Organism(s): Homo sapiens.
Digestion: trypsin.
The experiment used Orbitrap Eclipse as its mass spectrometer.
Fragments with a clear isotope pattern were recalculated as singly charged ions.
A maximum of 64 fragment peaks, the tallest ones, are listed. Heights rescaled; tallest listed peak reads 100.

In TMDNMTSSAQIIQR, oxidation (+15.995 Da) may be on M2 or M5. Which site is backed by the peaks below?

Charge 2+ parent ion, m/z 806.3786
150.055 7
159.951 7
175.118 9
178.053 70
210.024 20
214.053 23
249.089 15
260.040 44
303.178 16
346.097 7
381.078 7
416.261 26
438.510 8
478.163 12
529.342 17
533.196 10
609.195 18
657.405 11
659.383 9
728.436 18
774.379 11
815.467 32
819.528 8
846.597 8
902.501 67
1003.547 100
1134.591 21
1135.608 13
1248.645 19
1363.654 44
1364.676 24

M2 is the site: TM[Oxidation]DNMTSSAQIIQR. Modification at M2 explains y(10) at 1134.591, y(11) at 1248.645 and y(12) at 1363.654; modification at M5 does not.

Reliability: 99%
Matched peaks:
175.118,y(1)
249.089,b(2)
303.178,y(2)
416.261,y(3)
478.163,b(4)
529.342,y(4)
609.195,b(5)
657.405,y(5)
728.436,y(6)
774.379,p-CH4SO++
815.467,y(7)
902.501,y(8)
1003.547,y(9)
1134.591,y(10)
1248.645,y(11)
1363.654,y(12)